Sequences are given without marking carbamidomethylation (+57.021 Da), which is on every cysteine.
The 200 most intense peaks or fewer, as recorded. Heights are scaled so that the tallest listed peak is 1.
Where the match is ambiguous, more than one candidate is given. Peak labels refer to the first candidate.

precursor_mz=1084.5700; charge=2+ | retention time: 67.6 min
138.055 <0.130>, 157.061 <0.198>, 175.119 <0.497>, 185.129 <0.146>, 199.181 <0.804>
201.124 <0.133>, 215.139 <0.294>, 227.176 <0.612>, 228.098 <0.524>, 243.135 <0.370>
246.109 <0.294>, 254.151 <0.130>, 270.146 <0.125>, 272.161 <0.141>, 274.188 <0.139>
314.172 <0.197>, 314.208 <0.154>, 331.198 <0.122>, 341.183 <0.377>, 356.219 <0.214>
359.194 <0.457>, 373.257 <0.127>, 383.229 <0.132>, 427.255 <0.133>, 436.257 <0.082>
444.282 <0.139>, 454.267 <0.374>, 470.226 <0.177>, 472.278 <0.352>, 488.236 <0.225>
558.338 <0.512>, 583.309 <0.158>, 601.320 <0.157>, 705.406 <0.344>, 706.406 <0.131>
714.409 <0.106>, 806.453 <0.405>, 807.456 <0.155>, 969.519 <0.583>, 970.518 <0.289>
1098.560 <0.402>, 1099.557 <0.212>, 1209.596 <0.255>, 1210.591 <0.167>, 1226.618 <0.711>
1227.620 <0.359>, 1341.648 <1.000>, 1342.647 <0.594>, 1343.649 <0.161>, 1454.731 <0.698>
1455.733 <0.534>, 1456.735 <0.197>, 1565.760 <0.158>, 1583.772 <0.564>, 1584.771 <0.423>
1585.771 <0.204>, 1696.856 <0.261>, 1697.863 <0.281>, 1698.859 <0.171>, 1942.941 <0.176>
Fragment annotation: 175.119 -> y1 +R | 274.188 -> y2 +V | 373.257 -> y3 +V | 558.338 -> y5 +GQ | 705.406 -> y6 +F | 806.453 -> y7 +T | 969.519 -> y8 +Y | 1098.560 -> y9 +E | 1226.618 -> y10 +Q | 1341.648 -> y11 +D | 1454.731 -> y12 +L | 1583.772 -> y13 +E | 1696.856 -> y14 +L | 227.176 -> b2 +LI | 314.208 -> b3 +S | 472.278 -> b5 +SA | 714.409 -> b7 +LE | 1209.596 -> y10-NH3 | 1565.760 -> y13-H2O | 383.229 -> b4-H2O | 454.267 -> b5-H2O | 199.181 -> a2 | 444.282 -> a5 | 185.129 -> int(AL) | 201.124 -> int(IS) | 215.139 -> int(LE-CO) | 228.098 -> int(SSA-H2O) | 243.135 -> int(LE) | 246.109 -> int(SSA) | 254.151 -> int(SAL-H2O) | 272.161 -> int(SAL) | 314.172 -> int(ALE) | 356.219 -> int(LEL) | 359.194 -> int(ISSA) | 427.255 -> int(ALEL) | 706.406 -> y6 isotope | 807.456 -> y7 isotope | 970.518 -> y8 isotope | 1099.557 -> y9 isotope | 1210.591 -> y10-NH3 isotope | 1227.620 -> y10 isotope | 1342.647 -> y11 isotope | 1343.649 -> y11 2nd isotope | 1455.733 -> y12 isotope | 1456.735 -> y12 2nd isotope | 1584.771 -> y13 isotope | 1585.771 -> y13 2nd isotope | 1697.863 -> y14 isotope | 1698.859 -> y14 2nd isotope
Shortlist:
1. LISSALELDQEYTFGQVVR | firm, 99%
Calculated mass: 2167.1161 Da
Matched intensity: 89%
Backbone bonds with an ion: 15 of 18

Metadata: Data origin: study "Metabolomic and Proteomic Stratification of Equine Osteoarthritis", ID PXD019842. Sample source (organism): Equus caballus. Synovial fluid from horses with varying osteoarthritis severity was analysed by label-free proteomics, both native and after ProteoMiner depletion. The study aims to find protein markers that stratify osteoarthritis severity. Conditions of this sample: material: synovial fluid; extract: ProteoMiner depleted. Digestion enzyme: trypsin. The mass spectrometer used for acquisition was Q Exactive.